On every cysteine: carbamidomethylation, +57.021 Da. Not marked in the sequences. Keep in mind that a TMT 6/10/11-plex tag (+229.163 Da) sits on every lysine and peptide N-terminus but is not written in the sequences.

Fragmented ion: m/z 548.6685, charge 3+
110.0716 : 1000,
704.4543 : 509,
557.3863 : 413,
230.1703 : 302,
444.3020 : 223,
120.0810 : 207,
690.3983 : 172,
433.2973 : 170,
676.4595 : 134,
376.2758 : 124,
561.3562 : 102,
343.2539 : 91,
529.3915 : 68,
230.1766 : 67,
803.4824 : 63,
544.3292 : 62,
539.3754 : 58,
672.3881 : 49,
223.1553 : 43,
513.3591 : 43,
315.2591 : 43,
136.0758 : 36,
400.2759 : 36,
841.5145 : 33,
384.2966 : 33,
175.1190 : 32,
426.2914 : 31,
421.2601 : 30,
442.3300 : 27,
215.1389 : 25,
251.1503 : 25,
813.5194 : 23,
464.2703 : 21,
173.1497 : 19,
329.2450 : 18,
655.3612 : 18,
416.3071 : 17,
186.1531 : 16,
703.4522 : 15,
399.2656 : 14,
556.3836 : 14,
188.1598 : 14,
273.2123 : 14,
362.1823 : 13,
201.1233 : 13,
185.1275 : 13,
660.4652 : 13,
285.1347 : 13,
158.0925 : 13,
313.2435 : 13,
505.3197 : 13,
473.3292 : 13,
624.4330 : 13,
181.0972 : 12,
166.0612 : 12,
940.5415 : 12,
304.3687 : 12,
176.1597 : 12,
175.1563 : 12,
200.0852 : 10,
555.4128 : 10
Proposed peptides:
- LTLFHIEQGK, secure, 99%
PTMs: only the fixed ones
Theoretical neutral mass: 1642.9812 Da
Mass error: +1.5 ppm
Share of listed intensity explained: 86%
Cleavages seen: 9 of 9
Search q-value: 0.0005
Protein match: Isoaspartyl peptidase/L-asparaginase (ASRGL1, Q7L266)
Position in protein: 233-242
Taxon: Homo sapiens
Matched peaks: 376.2758 -> y1 +K; 433.2973 -> y2 +G; 561.3562 -> y3 +Q; 690.3983 -> y4 +E; 803.4824 -> y5 +I; 940.5415 -> y6 +H; 343.2539 -> b1 +L; 444.3020 -> b2 +T; 557.3863 -> b3 +L; 704.4543 -> b4 +F; 841.5145 -> b5 +H; 421.2601 -> b5^2; 544.3292 -> y3-17; 672.3881 -> y4-18; 426.2914 -> b2-18; 539.3754 -> b3-18; 315.2591 -> a1; 416.3071 -> a2; 529.3915 -> a3; 676.4595 -> a4; 813.5194 -> a5; 215.1389 -> int(TL); 223.1553 -> int(HI-28); 251.1503 -> int(HI); 285.1347 -> int(FH); 110.0716 -> imm(H); 120.0810 -> imm(F); 230.1703 -> tag ion

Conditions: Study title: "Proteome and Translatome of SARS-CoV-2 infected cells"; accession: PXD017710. Biological source: Homo sapiens. Experimental condition: run type: fraction series; material: cells; fraction: 7. enzyme=trypsin. Data were collected with HCD fragmentation on Q Exactive HF.